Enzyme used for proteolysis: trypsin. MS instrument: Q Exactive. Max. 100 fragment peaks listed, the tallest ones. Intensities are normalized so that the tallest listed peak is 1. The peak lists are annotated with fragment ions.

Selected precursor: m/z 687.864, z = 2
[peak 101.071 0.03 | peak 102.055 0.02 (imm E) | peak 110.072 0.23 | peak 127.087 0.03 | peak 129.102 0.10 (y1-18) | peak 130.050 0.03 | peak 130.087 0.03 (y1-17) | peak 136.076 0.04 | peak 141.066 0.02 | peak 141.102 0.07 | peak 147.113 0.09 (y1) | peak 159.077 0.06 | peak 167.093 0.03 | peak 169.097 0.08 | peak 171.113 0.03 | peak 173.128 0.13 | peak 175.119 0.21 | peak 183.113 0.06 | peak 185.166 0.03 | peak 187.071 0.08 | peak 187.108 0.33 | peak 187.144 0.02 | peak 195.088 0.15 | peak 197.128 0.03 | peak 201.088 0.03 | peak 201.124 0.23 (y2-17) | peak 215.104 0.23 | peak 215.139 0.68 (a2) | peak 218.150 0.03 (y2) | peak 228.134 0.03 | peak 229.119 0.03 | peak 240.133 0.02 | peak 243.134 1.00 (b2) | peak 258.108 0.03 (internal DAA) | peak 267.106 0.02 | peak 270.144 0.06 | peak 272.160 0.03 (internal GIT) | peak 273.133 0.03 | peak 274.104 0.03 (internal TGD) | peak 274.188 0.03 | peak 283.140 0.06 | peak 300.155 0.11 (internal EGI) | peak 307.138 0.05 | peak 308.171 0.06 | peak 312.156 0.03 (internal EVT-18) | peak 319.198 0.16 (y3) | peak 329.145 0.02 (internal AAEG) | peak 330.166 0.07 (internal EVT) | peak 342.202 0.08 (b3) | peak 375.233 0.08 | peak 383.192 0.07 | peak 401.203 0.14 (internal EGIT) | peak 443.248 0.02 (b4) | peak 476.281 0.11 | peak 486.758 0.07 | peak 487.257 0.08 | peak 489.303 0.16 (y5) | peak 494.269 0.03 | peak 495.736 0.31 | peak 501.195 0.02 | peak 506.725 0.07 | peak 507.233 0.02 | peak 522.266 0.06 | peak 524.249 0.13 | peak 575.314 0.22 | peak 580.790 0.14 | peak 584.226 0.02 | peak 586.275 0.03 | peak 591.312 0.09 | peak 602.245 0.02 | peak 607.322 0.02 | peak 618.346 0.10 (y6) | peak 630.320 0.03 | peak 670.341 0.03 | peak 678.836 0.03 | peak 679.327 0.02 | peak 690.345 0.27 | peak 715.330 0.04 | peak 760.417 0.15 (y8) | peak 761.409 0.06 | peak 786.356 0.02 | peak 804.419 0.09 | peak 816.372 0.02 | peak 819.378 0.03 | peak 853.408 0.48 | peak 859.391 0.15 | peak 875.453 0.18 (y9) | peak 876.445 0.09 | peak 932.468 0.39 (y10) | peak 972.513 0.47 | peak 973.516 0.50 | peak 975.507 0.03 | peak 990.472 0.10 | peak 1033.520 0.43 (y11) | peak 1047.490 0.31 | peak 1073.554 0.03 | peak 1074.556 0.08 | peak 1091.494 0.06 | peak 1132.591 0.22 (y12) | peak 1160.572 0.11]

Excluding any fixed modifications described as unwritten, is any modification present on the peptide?
No, none.

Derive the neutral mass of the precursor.
1373.713 Da, the result of (m/z minus 1.00728) times 2.

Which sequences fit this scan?
IEVTGDAAEGITAK
Est. probability: 0.99
Could also be: none in contention
Probably co-isolated: DVLGHYDAETVR, 2+, precursor 687.83. Ions: 175.119 (y1), 215.104 (b2), 274.188 (y2), 375.233 (y3), 522.266 (b5), 575.314 (y5), 690.345 (y6), 853.408 (y7), 1047.490 (y9), 1160.572 (y10)